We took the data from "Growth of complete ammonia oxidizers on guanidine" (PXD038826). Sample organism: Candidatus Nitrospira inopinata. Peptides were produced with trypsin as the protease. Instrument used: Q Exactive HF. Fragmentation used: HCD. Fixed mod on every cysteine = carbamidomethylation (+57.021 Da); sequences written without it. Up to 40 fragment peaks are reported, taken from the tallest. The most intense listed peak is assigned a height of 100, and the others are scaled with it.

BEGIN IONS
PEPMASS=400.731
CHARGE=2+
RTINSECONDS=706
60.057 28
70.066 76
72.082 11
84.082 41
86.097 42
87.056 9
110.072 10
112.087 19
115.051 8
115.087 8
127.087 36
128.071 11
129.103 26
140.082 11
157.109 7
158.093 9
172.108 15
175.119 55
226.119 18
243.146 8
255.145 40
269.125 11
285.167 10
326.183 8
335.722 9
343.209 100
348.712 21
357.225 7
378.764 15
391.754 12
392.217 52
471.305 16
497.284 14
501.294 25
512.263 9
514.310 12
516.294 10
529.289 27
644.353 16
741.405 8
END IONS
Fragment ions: 175.119 y1 +R; 516.294 y4 +PFP; 644.353 y6 +GA; 285.167 b3 +RGA; 529.289 b5 +PF; 157.109 y1-H2O; 158.093 y1-NH3; 255.145 y2-NH3; 512.263 b5-NH3; 501.294 a5; 392.217 p-NH3²⁺; 226.119 int(GAP); 70.066 imm P; 112.087 imm R-NH3
Putative peptide: RGAPFPR
Confidence: 0.98
Mods: none
Elemental formula: C36H57N13O8
Calculated monoisotopic mass: 799.4453 Da
Matched intensity: 43%
Bonds covered: 4 of 6
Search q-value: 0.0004
Source protein: Virulence plasmid A protein (NITINOP_2119, A0A0S4KRL0)
Position in protein: 1944-1950
Taxon: Candidatus Nitrospira